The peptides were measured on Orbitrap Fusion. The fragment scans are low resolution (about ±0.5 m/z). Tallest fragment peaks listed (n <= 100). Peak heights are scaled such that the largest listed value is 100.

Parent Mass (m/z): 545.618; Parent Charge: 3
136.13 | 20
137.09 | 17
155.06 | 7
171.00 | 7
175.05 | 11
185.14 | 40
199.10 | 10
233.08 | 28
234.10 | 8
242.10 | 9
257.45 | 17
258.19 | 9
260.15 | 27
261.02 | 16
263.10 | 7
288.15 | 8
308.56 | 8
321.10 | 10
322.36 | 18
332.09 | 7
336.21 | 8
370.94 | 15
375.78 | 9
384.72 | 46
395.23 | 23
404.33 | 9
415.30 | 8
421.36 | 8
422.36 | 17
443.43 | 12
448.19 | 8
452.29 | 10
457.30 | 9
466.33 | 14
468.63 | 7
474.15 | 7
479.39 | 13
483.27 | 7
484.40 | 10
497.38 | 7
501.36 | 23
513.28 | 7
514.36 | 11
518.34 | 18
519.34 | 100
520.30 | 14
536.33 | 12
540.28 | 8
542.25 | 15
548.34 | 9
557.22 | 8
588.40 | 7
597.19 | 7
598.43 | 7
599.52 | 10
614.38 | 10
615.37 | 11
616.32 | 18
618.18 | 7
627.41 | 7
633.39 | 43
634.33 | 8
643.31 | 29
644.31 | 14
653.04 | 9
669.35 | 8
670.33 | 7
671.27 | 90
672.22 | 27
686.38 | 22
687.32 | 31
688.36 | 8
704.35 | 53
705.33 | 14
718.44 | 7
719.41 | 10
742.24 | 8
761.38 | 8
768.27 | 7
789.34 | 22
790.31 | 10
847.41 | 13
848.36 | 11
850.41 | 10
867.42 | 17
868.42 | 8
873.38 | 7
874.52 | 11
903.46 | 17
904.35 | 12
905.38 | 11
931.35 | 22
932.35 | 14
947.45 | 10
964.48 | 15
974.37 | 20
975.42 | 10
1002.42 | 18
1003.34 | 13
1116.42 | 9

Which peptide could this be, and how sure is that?
GGNR[Label:13C(6)15N(4)]FEPYANPTK[Label:13C(6)15N(2)]R[Label:13C(6)15N(4)]
Confidence in the match: secure

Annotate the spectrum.
519.34: y4+, 671.27: b6+, 704.35: y6+, 384.72: b7++, 633.39: y5+, 185.14: y1+, 687.32: y6-NH3+, 643.31: a6+, 672.22: b6+ 13C, 260.15: y4++, 395.23: b4+, 686.38: y6-H2O+, 789.34: y13++, 931.35: b8+, 136.13: Imm-Y, 616.32: y5-NH3+, 1002.42: b9+, 867.42: y7+, 422.36: y3+, 542.25: b5+, 964.48: y8+, 932.35: b8+ 13C, 520.30: y4+ 13C, 705.33: y6+ 13C, 466.33: b8++, 1003.34: b9+ 13C, 615.37: y5-H2O+, 321.10: y2+, 1116.42: b10+, 375.78: b7-H2O++, 457.30: b8-H2O++, 688.36: y6-NH3+ 13C, 868.42: y7+ 13C, 634.33: y5+ 13C, 336.21: b6++, 761.38: y12++, 768.27: b7+, 598.43: b11-H2O++, 483.27: y8++

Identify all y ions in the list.
y1, y2, y3, y4, y5, y6, y7, y8, y12 and y13.

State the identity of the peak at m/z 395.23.
m/z: 395.23 | Ion: b4+ | Description: the first 4 residues (GGNR), charge 1+

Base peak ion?
That's y4+ at m/z 519.34, in other words the last 4 residues (PTKR), charge 1+.

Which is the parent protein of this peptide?
Heterogeneous nuclear ribonucleoprotein M (HNRNPM, P52272), residues 57 to 70.